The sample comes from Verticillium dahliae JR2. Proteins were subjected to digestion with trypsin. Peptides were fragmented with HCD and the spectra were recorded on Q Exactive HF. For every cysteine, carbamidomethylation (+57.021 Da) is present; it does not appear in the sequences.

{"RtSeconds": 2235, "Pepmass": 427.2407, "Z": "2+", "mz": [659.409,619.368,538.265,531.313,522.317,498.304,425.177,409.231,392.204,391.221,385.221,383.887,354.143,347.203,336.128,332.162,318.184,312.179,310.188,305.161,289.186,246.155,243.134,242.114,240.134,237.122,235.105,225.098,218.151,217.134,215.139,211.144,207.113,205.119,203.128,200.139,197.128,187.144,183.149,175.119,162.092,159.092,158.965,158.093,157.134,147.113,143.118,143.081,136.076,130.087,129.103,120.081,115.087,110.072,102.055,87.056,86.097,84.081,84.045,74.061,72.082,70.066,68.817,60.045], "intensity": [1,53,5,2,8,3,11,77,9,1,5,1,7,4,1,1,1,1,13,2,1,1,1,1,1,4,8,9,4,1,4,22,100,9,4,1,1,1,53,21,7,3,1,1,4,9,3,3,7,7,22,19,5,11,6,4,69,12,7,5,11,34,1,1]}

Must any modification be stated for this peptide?
Nope.

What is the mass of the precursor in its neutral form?
By the relation M = (m/z − 1.00728) × 2, M is 852.467 Da.

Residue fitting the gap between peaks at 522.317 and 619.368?
The match is proline (P): gap 97.051, residue mass 97.053.

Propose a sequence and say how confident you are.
{"SFPLPHR": "very high"}

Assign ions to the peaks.
- 207.11: a2
- 409.23: y3
- 86.10: imm(L/I)
- 619.37: y5
- 183.15: PL-CO internal
- 70.07: imm(P)
- 211.14: PL internal
- 175.12: y1
- 120.08: imm(F)
- 310.19: y5++
- 110.07: imm(H)
- 392.20: y3-NH3
- 235.11: b2
- 522.32: y4
- 332.16: b3
- 391.22: y3-H2O
- 312.18: y2
- 158.09: y1-NH3
- 60.05: a1